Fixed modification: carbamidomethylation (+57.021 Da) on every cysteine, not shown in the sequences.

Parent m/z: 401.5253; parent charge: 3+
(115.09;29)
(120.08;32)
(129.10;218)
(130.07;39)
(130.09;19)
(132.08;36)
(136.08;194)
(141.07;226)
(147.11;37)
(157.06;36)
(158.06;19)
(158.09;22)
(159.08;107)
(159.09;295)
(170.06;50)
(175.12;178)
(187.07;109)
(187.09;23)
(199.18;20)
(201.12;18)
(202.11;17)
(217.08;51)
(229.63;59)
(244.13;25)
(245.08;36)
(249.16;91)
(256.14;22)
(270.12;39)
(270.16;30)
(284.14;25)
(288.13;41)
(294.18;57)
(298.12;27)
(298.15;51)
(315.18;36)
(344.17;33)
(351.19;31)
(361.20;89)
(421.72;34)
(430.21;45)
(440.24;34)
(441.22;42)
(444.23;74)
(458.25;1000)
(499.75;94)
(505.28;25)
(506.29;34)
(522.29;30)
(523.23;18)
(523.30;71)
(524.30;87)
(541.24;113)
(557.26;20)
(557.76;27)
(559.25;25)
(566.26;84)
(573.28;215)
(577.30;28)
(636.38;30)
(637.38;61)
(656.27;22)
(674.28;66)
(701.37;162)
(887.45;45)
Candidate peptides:
  ADEWKDPWR [99%]
PTMs: none
Elemental formula: C55H75N15O16
Theoretical neutral mass: 1201.5516 Da
Protein match: Zinc finger CCCH domain-containing protein 18 (ZC3H18, Q86VM9)
Protein positions: 512-520
Species: Homo sapiens
Neutral mass: 1201.554 Da
Residues the ladder does not order: none
Interpreted peaks:
158.09  y1-NH3
159.08  a2
159.09  W immonium
175.12  y1
187.07  b2
217.08  internal DE-CO
229.63  y3²⁺
244.13  internal KD
245.08  internal DE
256.14  internal PW-CO
284.14  internal PW
315.18  internal WK
344.17  y2-NH3
351.19  y5²⁺
361.20  y2
430.21  internal WKD
440.24  y3-H2O
441.22  y3-NH3
444.23  y6²⁺
458.25  y3
499.75  y7-H2O²⁺
557.26  y8-H2O²⁺
557.76  y8-NH3²⁺
559.25  internal DEWK
566.26  y8²⁺
573.28  y4
701.37  y5
887.45  y6

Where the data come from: Material from Homo sapiens was analysed. Cleaved with trypsin. The peptide ions were fragmented by HCD.